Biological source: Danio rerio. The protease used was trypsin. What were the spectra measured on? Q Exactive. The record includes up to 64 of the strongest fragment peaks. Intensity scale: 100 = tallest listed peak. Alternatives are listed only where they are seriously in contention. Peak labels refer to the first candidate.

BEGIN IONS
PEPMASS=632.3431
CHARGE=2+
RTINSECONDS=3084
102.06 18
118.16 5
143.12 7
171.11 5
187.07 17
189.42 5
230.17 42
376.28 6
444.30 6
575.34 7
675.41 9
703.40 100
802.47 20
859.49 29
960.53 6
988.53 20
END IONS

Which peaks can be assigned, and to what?
102.06,immonium E
143.12,int AV-CO
171.11,int AV
187.07,int GE
230.17,cleaved tag
444.30,b2
575.34,b3
675.41,a5
703.40,b5
802.47,b6
859.49,b7
960.53,a8
988.53,b8

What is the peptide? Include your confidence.
1. [+229.1629]-TIMGAVGEAVS	almost certain, 99%

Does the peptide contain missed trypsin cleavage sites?
No.

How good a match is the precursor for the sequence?
The calculated m/z is 632.3444, so the error is -2.1 ppm.